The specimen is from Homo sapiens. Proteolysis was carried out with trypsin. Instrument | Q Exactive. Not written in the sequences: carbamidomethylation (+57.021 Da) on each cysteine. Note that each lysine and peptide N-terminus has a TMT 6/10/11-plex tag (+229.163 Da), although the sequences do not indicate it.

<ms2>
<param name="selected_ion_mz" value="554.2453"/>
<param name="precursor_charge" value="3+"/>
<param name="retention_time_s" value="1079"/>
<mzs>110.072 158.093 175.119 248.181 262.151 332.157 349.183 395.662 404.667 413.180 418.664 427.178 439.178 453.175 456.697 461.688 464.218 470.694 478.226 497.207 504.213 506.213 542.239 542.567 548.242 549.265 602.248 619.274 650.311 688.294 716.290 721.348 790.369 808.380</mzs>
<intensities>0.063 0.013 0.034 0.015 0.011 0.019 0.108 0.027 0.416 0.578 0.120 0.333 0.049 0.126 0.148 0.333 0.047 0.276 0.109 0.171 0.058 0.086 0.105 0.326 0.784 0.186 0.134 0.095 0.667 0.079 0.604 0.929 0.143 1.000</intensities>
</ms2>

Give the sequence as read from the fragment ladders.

The uncharged mass of the precursor at m/z 554.2453 (3+) is 1659.714 Da.

From the C-terminus, the y series, with water plus one proton (19.018) as its origin:
y1 175.119: +156.101 = R
y2 262.151: +87.032 = S
y3 349.183: +87.032 = S
y4 478.226: +129.043 = E
y5 549.265: +71.039 = A
y6 650.311: +101.046 = T
y7 721.348: +71.037 = A
y8 808.380: +87.032 = S
Going from the last y ion to the whole peptide (MH+): 852.34 = a gap of unknown composition

b series, read from the N-terminus, beginning at a proton (1.007):
b 602.248: +601.241 = a gap of unknown composition
b 716.290: +114.042 = N

Across the two ladders, b 716.290 to the complement of y 808.380: 137.06 = H

Together the steps give <gap 601.241>NHSATAESSR, with each open stretch written as its mass.

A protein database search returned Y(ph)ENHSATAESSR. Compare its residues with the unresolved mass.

601.241: (tmt)-Y(ph)E, 601.235 by calculation
Peptide mass: 1659.709 Da (calculated).

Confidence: 99%
Peaks accounted for: 808.380: y8; 721.348: y7; 548.242: p-H2O^3+; 650.311: y6; 716.290: b3; 461.688: b5-H2O^2+; 427.178: b4^2+; 470.694: b5^2+; 549.265: y5; 497.207: b6-H2O^2+; 790.369: y8-H2O; 602.248: b2; 418.664: b4-NH3^2+; 478.226: y4; 349.183: y3; 506.213: b6^2+; 688.294: a3; 110.072: imm H; 464.218: y9-H2O^2+; 175.119: y1; 332.157: y3-NH3; 158.093: y1-NH3; 262.151: y2